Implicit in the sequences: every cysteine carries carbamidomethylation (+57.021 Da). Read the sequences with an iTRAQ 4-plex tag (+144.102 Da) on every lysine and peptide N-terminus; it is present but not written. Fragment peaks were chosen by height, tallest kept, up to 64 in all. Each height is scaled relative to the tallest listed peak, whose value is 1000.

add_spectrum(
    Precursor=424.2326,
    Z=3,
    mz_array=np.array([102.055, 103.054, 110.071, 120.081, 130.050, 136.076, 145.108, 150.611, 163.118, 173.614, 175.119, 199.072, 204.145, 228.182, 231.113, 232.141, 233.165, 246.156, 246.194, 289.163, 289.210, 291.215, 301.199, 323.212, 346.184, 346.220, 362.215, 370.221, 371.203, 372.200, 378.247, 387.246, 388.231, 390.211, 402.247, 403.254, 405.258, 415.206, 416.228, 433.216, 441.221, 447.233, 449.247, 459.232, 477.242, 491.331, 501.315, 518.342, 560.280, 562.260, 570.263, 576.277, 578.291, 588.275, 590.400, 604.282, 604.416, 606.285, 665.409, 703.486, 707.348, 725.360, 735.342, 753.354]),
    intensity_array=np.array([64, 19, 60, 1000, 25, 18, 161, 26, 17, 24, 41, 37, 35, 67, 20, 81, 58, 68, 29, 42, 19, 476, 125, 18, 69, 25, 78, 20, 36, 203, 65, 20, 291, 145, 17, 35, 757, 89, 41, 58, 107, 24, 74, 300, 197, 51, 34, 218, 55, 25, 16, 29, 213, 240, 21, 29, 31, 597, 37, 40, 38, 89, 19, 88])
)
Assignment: SGTSEFLNK - 0.99
Calculated monoisotopic mass: 1269.6809 Da
Mass error: -3.8 ppm
Share of listed intensity explained: 77%
From protein: Endoplasmin (Hsp90b1, P08113)
Position in protein: 169-177
Organism: Mus musculus
Observed mass: 1269.676 Da
Order not fixed by the main ion series: none
Fragment annotation: 102.055 is imm E, 120.081 is imm F, 145.108 is whole tag, 204.145 is a1, 232.141 is b1, 289.163 is b2, 291.215 is y1, 362.215 is a3, 372.200 is b3-H2O, 387.246 is y2-H2O, 388.231 is y2-NH3, 390.211 is b3, 405.258 is y2, 449.247 is a4, 459.232 is b4-H2O, 477.242 is b4, 501.315 is y3-NH3, 518.342 is y3, 578.291 is a5, 588.275 is b5-H2O, 606.285 is b5, 665.409 is y4, 725.360 is a6, 735.342 is b6-H2O, 753.354 is b6

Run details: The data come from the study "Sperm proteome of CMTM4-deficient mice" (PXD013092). The origin of the sample is Mus musculus. The sample: material: sperm; itraq mix: Cmtm4 knockout and wild type. Enzyme: trypsin. Mass spectrometer: Q Exactive.